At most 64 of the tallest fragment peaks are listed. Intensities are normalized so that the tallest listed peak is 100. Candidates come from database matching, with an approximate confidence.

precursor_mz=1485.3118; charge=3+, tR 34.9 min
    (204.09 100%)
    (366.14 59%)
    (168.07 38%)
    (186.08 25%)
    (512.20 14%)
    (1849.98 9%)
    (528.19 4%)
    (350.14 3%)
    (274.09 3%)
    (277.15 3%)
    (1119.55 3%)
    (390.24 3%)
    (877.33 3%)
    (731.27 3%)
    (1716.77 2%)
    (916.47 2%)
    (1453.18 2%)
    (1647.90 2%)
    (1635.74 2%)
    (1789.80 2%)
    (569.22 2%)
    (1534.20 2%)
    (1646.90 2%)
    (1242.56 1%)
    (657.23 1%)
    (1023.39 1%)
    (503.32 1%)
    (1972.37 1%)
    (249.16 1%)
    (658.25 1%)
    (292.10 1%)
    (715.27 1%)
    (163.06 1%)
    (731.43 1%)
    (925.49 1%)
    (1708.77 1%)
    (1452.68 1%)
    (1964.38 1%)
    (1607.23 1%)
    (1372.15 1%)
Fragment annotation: y9 at 916.47, b2 at 277.15, b3 at 390.24, b4 at 503.32, b6 at 731.43, a2 at 249.16, ox HexNAc-2H2O at 168.07, ox HexNAc-H2O at 186.08, ox HexNAc at 204.09, ox HexHexNAc at 366.14, ox HexHexNAcFuc at 512.20, ox Hex2HexNAc at 528.19, Y1²⁺ at 925.49, Y0 at 1646.90, Y1 at 1849.98, Y0 iso1 at 1647.90
Proposed sequence: YIIILDPAISGNETK carrying about 2807 Da of N-glycan of unsettled composition
Probability: 90%

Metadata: Proteolytic enzyme: trypsin. The experiment used HCD for fragmentation.